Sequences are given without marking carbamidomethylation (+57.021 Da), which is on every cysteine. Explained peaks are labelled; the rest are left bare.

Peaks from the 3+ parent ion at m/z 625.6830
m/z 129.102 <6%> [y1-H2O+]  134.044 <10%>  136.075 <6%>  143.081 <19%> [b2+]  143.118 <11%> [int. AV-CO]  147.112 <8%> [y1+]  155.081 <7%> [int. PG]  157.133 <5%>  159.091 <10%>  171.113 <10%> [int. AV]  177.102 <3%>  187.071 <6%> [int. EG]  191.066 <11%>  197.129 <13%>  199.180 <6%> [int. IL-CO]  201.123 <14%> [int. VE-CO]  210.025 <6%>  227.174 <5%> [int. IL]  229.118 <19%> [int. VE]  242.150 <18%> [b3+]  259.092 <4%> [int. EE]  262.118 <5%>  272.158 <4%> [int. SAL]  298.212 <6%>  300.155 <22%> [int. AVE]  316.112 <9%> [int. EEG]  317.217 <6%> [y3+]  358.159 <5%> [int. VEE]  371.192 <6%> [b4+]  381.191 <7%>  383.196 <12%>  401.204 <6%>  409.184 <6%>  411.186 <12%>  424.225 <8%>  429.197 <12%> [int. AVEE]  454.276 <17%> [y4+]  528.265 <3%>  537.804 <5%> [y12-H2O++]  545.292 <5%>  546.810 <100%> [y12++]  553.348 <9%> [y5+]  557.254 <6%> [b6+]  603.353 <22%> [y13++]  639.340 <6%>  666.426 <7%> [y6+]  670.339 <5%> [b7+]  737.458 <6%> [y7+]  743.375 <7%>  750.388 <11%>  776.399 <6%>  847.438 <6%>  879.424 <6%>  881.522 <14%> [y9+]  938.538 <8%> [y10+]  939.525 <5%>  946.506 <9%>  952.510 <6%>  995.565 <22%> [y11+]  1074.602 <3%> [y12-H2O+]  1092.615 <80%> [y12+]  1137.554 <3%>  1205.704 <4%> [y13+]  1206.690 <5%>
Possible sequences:
* AAVEEGILPGGGSALVHAVK - 99%
Modified residues: none
Molecular formula: C83H139N23O26
Calculated mass: 1874.0262 Da
Error: +0.5 ppm
Matched intensity: 71%
Bonds covered: 15 of 19
Protein's organism: Amycolatopsis mediterranei
Precursor neutral mass: 1874.027 Da

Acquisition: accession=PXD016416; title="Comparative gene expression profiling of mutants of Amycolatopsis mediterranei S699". Species of origin: Amycolatopsis mediterranei S699. Experimental condition: material: cells. Digestion of the proteins employed trypsin. Analysis was carried out on Q Exactive.